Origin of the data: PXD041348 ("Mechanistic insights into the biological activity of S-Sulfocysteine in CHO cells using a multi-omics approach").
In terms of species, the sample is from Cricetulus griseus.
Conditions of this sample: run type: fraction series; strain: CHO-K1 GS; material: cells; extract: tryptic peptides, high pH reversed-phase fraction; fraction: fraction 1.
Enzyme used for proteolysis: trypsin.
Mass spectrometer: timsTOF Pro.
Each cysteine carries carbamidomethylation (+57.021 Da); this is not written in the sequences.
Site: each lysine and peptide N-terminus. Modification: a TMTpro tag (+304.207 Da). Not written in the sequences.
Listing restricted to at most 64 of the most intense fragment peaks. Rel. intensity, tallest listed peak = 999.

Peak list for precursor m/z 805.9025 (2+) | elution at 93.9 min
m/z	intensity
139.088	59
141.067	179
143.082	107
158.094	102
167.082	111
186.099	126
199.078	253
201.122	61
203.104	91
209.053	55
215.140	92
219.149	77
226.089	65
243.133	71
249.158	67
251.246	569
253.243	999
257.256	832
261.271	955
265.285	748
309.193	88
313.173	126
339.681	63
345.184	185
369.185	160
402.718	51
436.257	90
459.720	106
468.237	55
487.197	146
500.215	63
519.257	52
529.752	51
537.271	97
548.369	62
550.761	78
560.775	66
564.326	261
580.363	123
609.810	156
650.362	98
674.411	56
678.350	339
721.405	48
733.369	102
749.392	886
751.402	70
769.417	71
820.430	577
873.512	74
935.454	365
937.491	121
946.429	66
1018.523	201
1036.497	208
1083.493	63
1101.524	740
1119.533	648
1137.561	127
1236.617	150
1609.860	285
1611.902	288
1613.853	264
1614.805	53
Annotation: 436.257 is b1; 678.350 is b3; 749.392 is b4; 820.430 is b5; 935.454 is b6; 1036.497 is b7; 1137.561 is b8; 1236.617 is b9; 1119.533 is b8-H2O; 650.362 is a3
Plausible peptides:
* MQNAADTTVLEN, probability 99%
Modified residues: only the fixed ones | Elemental formula: C60[13C]7H112N16[15N]2O25S | Calculated monoisotopic mass: 1609.7942 Da | Bonds covered: 8 of 11 | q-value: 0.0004 | Residues the ladder does not order: Q2-N3, L10-N12